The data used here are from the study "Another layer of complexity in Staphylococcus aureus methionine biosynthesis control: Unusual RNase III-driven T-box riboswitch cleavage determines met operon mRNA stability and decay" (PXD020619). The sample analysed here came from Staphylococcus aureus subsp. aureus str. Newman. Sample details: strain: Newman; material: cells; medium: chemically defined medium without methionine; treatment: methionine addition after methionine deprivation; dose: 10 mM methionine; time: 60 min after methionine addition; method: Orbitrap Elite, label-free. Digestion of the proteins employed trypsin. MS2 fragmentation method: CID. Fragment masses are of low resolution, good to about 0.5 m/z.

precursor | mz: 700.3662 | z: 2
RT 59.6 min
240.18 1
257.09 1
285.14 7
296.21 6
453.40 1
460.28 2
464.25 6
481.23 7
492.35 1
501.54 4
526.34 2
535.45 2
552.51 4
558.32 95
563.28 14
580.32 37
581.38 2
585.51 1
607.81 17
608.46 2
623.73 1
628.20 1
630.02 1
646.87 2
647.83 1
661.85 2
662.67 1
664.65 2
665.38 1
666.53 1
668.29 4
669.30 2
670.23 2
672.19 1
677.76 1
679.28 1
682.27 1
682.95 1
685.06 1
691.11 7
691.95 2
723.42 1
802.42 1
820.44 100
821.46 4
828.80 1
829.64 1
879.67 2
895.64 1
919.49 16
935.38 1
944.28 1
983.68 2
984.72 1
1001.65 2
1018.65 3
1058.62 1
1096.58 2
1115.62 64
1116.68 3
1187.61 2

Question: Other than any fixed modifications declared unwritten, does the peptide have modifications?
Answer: Yes, the peptide bears oxidation on M13.

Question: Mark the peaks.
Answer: 285.14 = b3 | 481.23 = b5 | 558.32 = y11 2+ | 563.28 = b6-NH3 | 580.32 = b6 | 581.38 = b6 isotope | 607.81 = y12 2+ | 820.44 = y8 | 821.46 = b9 | 919.49 = y9 | 1018.65 = y10 | 1115.62 = y11 | 1116.68 = y11 isotope

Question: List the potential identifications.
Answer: ANVPVVPGSDGLM(ox)K (99%)

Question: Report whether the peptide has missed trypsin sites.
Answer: The peptide contains none.

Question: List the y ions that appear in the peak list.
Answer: y8, y9, y10, y11 and y12.

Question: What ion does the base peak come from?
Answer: The signal at m/z 820.44 is annotated y8: the last 8 residues (PGSDGLMK), charge 1+.

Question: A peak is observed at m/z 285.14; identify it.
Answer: The peak at m/z 285.14 is the ion b3, which here means the first 3 residues (ANV), charge 1+.